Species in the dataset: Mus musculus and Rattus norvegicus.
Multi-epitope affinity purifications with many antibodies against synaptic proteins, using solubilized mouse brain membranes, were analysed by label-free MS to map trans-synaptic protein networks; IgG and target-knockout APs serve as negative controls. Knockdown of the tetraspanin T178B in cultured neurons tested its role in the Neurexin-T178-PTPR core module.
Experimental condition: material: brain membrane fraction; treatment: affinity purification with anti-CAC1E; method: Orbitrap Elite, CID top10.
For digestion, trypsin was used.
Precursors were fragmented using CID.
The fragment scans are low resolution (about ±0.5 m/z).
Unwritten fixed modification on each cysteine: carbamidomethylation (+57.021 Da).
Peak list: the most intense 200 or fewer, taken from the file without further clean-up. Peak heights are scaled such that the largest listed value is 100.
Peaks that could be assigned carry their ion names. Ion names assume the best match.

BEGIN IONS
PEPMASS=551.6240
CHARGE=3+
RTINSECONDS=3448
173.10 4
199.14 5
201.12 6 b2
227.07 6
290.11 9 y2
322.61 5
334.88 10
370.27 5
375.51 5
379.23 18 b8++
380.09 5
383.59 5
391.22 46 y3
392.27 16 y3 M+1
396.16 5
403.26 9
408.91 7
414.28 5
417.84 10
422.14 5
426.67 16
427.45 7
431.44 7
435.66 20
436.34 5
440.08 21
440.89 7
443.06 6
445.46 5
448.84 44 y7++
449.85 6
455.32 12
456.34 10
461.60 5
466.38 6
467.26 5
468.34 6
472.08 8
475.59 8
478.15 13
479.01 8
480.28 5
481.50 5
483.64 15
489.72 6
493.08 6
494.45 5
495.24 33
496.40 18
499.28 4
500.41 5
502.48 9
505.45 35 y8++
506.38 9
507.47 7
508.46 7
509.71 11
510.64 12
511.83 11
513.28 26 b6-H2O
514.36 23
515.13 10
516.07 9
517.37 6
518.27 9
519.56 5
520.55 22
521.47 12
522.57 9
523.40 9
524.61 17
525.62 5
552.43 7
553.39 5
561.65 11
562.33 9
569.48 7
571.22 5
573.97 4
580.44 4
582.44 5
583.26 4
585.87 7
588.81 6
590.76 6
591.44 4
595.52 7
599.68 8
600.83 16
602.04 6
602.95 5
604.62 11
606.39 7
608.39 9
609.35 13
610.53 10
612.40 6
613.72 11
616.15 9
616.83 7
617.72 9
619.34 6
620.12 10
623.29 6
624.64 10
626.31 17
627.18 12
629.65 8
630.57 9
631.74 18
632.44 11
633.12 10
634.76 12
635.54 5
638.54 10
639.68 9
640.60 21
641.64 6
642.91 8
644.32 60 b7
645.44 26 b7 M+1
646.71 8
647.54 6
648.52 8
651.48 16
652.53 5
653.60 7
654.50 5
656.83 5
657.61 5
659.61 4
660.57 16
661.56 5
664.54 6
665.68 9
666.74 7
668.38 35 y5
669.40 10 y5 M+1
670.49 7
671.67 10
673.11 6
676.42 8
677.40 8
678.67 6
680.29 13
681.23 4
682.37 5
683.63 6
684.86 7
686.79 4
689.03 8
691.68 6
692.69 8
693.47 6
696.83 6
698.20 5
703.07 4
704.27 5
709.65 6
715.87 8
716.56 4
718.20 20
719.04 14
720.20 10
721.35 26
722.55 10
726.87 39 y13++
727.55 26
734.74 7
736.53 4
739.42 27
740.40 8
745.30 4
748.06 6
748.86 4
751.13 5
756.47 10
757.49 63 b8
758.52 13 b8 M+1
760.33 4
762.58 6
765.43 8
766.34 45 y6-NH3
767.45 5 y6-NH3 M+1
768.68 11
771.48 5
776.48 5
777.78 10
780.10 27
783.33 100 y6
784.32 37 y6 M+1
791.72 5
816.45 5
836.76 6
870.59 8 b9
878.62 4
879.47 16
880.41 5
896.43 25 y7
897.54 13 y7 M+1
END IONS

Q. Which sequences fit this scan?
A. VTSSGVLLLDNYTDR
Reliability: 0.99